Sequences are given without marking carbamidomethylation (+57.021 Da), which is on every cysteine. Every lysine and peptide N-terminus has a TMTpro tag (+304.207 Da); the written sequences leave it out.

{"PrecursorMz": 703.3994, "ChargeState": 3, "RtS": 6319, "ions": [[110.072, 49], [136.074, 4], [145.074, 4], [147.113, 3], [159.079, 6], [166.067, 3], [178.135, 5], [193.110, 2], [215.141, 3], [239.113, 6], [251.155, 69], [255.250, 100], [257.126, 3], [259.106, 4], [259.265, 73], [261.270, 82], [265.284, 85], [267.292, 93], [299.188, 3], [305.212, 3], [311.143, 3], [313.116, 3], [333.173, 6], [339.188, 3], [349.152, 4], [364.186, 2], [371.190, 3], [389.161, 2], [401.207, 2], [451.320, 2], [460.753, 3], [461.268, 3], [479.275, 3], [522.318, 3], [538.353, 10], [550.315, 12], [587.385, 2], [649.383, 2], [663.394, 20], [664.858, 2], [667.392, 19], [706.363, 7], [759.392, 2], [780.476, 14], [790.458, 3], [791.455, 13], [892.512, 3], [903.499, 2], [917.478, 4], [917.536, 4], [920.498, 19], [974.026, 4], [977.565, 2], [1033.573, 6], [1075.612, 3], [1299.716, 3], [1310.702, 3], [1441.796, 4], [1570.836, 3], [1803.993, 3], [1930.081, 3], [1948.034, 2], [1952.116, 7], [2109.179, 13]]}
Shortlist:
1) SSALQEIGTHLESK [confident]
Elemental formula: C79[13C]14H156N20[15N]4O30; Monoisotopic mass: 2107.1770 Da; Mass error: -0.3 ppm; Explained intensity: 24%; Protein match: Deoxynucleotidyltransferase terminal-interacting protein 2 (Dnttip2, G3IG95); Organism: Cricetulus griseus; Observed mass: 2107.176 Da; Order taken from the database: S1-S2, G8-T9
Identified fragments: 110.072 immonium H, 305.212 cleaved tag, 371.190 int LQE, 451.320 y1, 461.268 b2-H2O, 479.275 b2, 522.318 a3, 538.353 y2, 550.315 b3, 649.383 y3-H2O, 663.394 b4, 664.858 b10²⁺, 667.392 y3, 780.476 y4, 791.455 b5, 917.536 y5, 920.498 b6, 1033.573 b7, 1075.612 y7, 1299.716 y9-H2O, 1310.702 b10-H2O, 1441.796 b11, 1570.836 b12

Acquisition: Taxon: Cricetulus griseus. Experimental condition: run type: fraction series; strain: CHO-K1 GS; material: cells; extract: tryptic peptides, high pH reversed-phase fraction; fraction: fraction 3. Cleaved with trypsin. Instrument of acquisition: timsTOF Pro.